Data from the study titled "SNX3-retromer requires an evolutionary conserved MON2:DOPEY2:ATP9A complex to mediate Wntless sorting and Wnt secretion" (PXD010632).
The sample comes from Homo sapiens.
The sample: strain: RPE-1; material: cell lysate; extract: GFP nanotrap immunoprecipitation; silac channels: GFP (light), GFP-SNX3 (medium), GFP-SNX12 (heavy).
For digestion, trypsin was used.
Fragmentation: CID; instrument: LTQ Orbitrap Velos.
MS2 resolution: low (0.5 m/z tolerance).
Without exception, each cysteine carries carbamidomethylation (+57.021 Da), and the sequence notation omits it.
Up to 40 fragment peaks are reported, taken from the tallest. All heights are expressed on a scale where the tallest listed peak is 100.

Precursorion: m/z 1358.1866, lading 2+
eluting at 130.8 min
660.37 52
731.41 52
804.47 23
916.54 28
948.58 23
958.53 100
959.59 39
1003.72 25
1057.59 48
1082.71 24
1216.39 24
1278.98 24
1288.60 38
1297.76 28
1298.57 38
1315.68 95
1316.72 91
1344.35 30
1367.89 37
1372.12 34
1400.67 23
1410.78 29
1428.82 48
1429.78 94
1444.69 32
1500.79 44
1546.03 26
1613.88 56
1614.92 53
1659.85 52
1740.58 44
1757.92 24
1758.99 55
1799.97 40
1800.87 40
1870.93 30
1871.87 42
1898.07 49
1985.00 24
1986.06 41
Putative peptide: VAEVLFDAADANAIEEVNLAYENVK(+8) [probable, 90%]
Monoisotopic mass: 2714.3530 Da
Bonds covered: 10 of 24
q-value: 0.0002
Observed mass: 2714.359 Da
Peak assignments:
- 660.37: y5
- 731.41: y6 +A
- 958.53: y8 +NL
- 1057.59: y9 +V
- 1315.68: y11 +EE
- 1428.82: y12 +I
- 1613.88: y14 +NA
- 1799.97: y16 +DA
- 1870.93: y17 +A
- 916.54: b9
- 1400.67: b14
- 1757.92: b17 +EEV
- 1871.87: b18 +N
- 1985.00: b19 +L
- 1297.76: y11-H2O
- 1410.78: y12-H2O
- 959.59: y8 isotope
- 1316.72: y11 isotope
- 1614.92: y14 isotope
- 1800.87: y16 isotope